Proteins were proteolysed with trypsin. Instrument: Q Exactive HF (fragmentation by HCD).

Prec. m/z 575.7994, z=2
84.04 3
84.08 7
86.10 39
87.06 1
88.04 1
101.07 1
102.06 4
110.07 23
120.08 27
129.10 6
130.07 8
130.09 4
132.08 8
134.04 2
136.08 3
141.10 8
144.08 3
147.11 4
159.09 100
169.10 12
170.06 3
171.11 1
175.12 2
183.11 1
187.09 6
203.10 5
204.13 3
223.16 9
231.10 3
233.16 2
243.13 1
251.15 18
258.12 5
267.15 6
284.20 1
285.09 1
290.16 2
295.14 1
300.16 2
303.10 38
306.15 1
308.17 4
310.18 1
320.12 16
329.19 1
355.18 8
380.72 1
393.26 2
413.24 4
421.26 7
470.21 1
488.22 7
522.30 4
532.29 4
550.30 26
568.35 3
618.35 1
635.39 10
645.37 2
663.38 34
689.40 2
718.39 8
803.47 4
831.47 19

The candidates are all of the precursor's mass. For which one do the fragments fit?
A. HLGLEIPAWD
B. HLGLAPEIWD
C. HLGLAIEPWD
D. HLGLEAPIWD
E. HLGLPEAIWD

HLGLEIPAWD, choice A. For the b and y ions, the match counts are 10 for A, 7 for B, 6 for C, 8 for D and 7 for E.

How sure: 0.99
Marked peaks: y(1) +D at 134.04 | y(2) +W at 320.12 | y(4) +PA at 488.22 | b(2) +HL at 251.15 | b(3) +G at 308.17 | b(4) +L at 421.26 | b(5) +E at 550.30 | b(6) +I at 663.38 | b(7)++ +P at 380.72 | b(8) +A at 831.47 | y(4)-H2O at 470.21 | b(3)-H2O at 290.16 | b(5)-H2O at 532.29 | b(6)-H2O at 645.37 | a(2) at 223.16 | a(4) at 393.26 | a(5) at 522.30 | a(6) at 635.39 | a(8) at 803.47 | internal-PA-CO at 141.10 | internal-PA at 169.10 | internal-LG at 171.11 | internal-LE at 243.13 | internal-AW at 258.12 | internal-LGL at 284.20 | internal-GLE at 300.16 | internal-PAW at 355.18 | internal-LGLE at 413.24 | immonium E-H2O at 84.04 | immonium L/I at 86.10 | immonium D at 88.04 | immonium E at 102.06 | immonium H at 110.07 | immonium W at 159.09